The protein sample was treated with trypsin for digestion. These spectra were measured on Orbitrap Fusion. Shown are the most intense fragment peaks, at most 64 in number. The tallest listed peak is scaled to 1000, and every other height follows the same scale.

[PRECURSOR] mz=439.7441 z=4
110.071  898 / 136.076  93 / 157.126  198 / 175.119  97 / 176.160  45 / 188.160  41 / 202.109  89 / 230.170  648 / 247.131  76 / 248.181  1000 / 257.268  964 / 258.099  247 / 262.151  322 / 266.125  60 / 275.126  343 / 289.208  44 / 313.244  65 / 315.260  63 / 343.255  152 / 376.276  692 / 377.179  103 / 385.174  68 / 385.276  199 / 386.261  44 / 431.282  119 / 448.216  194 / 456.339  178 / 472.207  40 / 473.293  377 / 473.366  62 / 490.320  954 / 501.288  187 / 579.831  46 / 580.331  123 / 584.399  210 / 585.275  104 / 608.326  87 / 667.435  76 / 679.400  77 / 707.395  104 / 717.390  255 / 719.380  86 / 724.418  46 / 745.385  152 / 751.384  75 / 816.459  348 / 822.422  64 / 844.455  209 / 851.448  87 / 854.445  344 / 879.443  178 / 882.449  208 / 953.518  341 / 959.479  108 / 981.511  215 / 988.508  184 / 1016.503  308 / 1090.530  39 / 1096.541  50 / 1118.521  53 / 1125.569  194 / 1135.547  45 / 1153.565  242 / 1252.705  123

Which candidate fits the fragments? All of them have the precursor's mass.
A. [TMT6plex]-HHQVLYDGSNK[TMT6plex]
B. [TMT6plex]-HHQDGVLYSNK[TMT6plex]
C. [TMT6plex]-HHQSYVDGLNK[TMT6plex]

Select C ([TMT6plex]-HHQSYVDGLNK[TMT6plex]). Matched b and y ion counts: 2 for A, 2 for B and 7 for C.

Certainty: very strong
Identified fragments:
y1 +K[TMT6plex]: 376.276
y2 +N: 490.320
b4: 719.380
b5 +Y: 882.449
b6 +V: 981.511
b7 +D: 1096.541
b8 +G: 1153.565
y2-17: 473.293
b8-18: 1135.547
a5: 854.445
a6: 953.518
a8: 1125.569
imm. H: 110.071
imm. Y: 136.076
intact tag: 230.170